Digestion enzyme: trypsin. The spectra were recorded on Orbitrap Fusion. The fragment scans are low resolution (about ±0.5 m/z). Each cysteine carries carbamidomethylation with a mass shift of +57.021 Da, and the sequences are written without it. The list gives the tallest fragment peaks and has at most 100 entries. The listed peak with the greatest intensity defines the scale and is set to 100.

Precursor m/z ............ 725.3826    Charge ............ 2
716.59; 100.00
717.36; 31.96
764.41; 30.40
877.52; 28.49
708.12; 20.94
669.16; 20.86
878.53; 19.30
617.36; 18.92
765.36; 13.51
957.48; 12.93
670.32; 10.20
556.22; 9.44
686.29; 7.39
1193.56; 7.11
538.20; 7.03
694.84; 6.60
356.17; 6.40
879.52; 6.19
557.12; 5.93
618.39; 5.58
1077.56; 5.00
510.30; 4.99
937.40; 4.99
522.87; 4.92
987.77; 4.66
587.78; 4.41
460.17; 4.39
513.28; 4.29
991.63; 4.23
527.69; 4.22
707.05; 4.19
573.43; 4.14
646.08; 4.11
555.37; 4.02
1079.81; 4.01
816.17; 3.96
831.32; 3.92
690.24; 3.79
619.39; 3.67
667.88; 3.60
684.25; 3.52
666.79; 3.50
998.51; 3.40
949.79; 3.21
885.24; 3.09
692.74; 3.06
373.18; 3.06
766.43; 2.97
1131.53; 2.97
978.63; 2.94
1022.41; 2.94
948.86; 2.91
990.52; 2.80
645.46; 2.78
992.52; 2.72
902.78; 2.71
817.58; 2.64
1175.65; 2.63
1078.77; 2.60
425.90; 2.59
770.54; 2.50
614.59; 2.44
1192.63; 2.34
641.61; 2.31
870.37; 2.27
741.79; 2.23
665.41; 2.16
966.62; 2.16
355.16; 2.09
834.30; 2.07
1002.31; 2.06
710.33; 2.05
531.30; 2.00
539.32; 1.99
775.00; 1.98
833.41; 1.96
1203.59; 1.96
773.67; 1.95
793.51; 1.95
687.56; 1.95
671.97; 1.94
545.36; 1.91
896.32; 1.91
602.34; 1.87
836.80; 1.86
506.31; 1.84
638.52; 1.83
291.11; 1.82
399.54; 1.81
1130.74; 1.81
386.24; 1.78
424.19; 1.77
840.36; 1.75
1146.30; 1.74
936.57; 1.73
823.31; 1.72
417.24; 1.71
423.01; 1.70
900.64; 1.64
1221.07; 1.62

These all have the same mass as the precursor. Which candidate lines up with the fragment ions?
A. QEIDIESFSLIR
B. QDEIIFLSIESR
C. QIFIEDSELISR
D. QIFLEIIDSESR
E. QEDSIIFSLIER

E (QEDSIIFSLIER). Count of matched b and y ions: 3 for A, 4 for B, 4 for C, 2 for D and 14 for E.

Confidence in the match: high, 99%
Ion assignments: 355.16 -> b3-H2O; 356.17 -> b3-NH3; 373.18 -> b3; 417.24 -> y3; 460.17 -> b4; 513.28 -> y4-NH3; 556.22 -> b5-NH3; 617.36 -> y5; 618.39 -> y5 iso1; 669.16 -> b6-NH3; 670.32 -> b6-NH3 iso1; 686.29 -> b6; 716.59 -> prec-H2O^2+; 764.41 -> y6; 765.36 -> y6 iso1; 833.41 -> b7; 877.52 -> y7; 878.53 -> y7 iso1; 990.52 -> y8; 1077.56 -> y9; 1175.65 -> y10-NH3; 1192.63 -> y10